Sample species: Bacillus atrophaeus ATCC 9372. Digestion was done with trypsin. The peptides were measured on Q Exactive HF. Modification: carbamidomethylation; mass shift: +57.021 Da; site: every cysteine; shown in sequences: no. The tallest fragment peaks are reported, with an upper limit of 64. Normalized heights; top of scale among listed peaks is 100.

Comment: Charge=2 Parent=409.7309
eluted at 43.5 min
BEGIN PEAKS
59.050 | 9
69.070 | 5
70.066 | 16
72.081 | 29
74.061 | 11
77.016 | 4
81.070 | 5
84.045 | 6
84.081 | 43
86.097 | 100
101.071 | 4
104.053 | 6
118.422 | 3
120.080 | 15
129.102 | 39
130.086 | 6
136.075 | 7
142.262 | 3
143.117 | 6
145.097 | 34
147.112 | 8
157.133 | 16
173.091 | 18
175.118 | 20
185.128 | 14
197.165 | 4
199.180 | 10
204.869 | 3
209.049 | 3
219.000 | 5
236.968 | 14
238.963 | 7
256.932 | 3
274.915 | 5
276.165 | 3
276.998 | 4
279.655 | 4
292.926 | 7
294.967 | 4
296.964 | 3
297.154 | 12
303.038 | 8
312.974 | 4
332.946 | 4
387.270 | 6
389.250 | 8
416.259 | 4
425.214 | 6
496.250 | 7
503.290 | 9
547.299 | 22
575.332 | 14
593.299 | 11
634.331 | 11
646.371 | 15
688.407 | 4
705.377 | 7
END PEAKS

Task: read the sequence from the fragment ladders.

In neutral form, the 2+ precursor at m/z 409.7309 has a mass of 817.447 Da.

Starting from water plus a proton (19.018), the y series reads from the C-terminus:
y1 175.118: +156.100 = R
y3 389.250: +214.132 = maybe L/I + T; order not shown
y4 503.290: +114.040 = N
y5 634.331: +131.041 = M
y6 705.377: +71.046 = A
What remains between the final y ion and the whole peptide (MH+)? 113.08 = L/I

From these steps alone: LAMN(214.132 Da)R. I and L are not distinguished.

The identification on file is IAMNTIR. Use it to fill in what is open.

214.132: TI, 214.132 by calculation
Whole peptide: calculated 817.448 Da, measured 817.447.

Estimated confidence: 0.90
Ion assignments: y1 at 175.118 | y3 at 389.250 | y4 at 503.290 | y5 at 634.331 | y6 at 705.377 | b2 at 185.128 | a2 at 157.133 | imm. T at 74.061 | imm. L/I at 86.097 | imm. M at 104.053